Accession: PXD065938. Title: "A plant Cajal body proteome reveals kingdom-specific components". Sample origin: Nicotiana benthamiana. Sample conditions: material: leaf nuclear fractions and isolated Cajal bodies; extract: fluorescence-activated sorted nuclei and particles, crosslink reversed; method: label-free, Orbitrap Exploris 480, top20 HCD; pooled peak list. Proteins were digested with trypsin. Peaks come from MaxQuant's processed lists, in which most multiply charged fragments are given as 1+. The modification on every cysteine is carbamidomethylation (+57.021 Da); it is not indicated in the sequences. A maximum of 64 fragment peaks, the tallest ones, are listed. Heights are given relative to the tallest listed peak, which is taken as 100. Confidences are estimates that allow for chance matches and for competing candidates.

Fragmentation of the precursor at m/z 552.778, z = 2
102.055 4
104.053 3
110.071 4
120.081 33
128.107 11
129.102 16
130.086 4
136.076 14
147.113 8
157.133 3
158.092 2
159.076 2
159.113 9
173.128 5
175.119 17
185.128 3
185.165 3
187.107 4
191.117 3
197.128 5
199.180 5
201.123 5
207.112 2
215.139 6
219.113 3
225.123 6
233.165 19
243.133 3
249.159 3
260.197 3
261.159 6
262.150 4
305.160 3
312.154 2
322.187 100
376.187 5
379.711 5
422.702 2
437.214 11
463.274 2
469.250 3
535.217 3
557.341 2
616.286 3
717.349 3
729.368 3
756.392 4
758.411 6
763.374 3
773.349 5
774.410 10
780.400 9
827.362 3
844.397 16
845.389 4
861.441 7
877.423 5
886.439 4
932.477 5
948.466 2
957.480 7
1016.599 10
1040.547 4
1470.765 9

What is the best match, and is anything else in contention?
FLDLM(ox)HGQK
Match confidence: 99%

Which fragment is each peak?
[(120.08, "F immonium"), (233.17, "a2"), (129.10, "y1-H2O"), (844.40, "y7"), (780.40, "y7-CH4SO"), (147.11, "y1"), (957.48, "y8"), (261.16, "b2"), (376.19, "b3"), (130.09, "y1-NH3"), (110.07, "H immonium"), (104.05, "M immonium"), (729.37, "y6"), (469.25, "y4"), (616.29, "y5"), (422.70, "y7++")]